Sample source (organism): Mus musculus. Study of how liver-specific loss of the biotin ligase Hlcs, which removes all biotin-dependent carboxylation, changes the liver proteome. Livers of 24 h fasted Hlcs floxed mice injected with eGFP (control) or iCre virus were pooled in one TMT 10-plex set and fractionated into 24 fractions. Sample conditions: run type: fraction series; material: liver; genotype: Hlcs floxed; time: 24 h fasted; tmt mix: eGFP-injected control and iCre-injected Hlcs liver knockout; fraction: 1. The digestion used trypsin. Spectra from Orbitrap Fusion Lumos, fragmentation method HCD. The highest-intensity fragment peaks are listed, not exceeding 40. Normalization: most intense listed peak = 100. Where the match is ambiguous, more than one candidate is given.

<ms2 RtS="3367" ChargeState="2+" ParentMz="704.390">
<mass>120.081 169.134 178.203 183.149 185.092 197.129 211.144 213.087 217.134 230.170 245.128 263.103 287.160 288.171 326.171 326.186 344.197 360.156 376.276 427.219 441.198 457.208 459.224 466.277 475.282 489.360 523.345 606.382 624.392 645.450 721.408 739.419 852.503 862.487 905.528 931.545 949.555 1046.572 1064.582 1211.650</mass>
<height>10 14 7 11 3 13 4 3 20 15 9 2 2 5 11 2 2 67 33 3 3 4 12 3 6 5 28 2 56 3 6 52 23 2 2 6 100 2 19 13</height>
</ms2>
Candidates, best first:
1) VPFDPLDTFK[TMT6plex], 99%
Intensity explained: 96%
From protein: Serine protease inhibitor A3N (Serpina3n, Q91WP6)
Protein positions: 217-226
Assignments: 120.081 -> imm(F), 169.134 -> a2, 183.149 -> internal-PL-CO, 185.092 -> internal-DP-CO, 197.129 -> b2, 211.144 -> internal-PL, 213.087 -> internal-DP, 217.134 -> internal-PF-CO, 230.170 -> whole tag, 245.128 -> internal-PF, 263.103 -> internal-FD, 326.171 -> internal-DPL, 326.186 -> b3-H2O, 344.197 -> b3, 360.156 -> internal-PFD, 376.276 -> y1, 427.219 -> internal-PLDT, 441.198 -> internal-DPLD, 457.208 -> internal-PFDP, 459.224 -> b4, 466.277 -> y6-H2O 2+, 475.282 -> y6 2+, 523.345 -> y2, 606.382 -> y3-H2O, 624.392 -> y3, 721.408 -> y4-H2O, 739.419 -> y4, 852.503 -> y5, 931.545 -> y6-H2O, 949.555 -> y6, 1046.572 -> y7-H2O, 1064.582 -> y7, 1211.650 -> y8